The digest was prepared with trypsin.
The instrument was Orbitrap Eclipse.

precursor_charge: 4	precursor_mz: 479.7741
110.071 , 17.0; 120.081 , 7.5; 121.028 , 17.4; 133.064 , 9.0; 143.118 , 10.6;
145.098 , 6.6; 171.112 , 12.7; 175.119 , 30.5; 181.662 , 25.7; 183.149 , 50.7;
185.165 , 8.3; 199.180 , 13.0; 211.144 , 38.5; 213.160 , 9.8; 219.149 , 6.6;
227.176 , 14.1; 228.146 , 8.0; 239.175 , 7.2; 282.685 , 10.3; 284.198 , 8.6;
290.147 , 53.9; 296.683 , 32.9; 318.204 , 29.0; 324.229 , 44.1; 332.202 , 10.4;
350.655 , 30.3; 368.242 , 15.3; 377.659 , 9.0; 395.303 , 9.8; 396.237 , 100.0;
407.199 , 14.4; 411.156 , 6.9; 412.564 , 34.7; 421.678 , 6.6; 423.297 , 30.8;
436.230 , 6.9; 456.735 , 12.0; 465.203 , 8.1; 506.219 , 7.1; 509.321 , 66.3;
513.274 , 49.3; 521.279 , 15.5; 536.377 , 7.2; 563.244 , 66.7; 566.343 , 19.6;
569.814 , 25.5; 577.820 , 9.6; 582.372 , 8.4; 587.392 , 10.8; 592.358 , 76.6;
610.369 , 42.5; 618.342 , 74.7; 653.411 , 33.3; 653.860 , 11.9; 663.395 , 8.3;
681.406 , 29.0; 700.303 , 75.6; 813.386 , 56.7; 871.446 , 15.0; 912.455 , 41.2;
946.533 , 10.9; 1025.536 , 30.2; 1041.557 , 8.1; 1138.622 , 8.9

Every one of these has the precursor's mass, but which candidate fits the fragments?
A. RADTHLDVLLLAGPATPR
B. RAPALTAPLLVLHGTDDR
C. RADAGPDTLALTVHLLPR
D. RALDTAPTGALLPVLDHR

Option B: RAPALTAPLLVLHGTDDR. Match counts for b and y ions: 2 for A, 22 for B, 3 for C and 2 for D.

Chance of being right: 0.99
Explained peaks: 175.12 is y1, 290.15 is y2, 506.22 is y4, 563.24 is y5, 700.30 is y6, 350.66 is y6^2, 813.39 is y7, 407.20 is y7^2, 912.46 is y8, 456.74 is y8^2, 1025.54 is y9, 513.27 is y9^2, 1138.62 is y10, 569.81 is y10^2, 618.34 is y11^2, 412.56 is y11^3, 653.86 is y12^2, 228.15 is b2, 396.24 is b4, 509.32 is b5, 610.37 is b6, 681.41 is b7, 592.36 is b6-18, 296.68 is b6-18^2, 663.40 is b7-18, 332.20 is b7-18^2, 368.24 is a4, 582.37 is a6, 653.41 is a7, 183.15 is int PL-28, 185.17 is int LV-28, 199.18 is int LL-28, 211.14 is int PL, 213.16 is int LV, 227.18 is int LL, 324.23 is int PLL, 423.30 is int PLLV, 110.07 is immonium H